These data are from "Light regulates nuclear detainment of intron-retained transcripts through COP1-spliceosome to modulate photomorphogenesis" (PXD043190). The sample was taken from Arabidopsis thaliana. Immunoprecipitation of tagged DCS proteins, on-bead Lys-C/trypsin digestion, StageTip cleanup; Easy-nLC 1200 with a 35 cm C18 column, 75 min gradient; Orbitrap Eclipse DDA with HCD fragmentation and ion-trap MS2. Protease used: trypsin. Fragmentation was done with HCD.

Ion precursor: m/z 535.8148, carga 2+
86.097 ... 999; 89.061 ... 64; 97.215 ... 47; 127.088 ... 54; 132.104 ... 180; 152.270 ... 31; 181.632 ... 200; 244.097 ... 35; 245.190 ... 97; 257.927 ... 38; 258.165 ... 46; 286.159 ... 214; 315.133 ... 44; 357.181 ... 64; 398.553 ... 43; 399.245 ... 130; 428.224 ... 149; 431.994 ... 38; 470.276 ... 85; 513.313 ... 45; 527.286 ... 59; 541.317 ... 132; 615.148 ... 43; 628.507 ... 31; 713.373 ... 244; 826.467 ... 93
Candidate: VWIAAGDIIL (secure, 99%)
Mass error: -2.0 ppm
Bond coverage: 6 of 9
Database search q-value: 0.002
Specificity: one end was not made by the enzyme
Peak labels:
86.097,immonium L/I
132.104,y1
244.097,internal AGD
245.190,y2
258.165,a2
286.159,b2
315.133,internal AAGD
357.181,internal AGDI
399.245,b3
541.317,b5
713.373,b7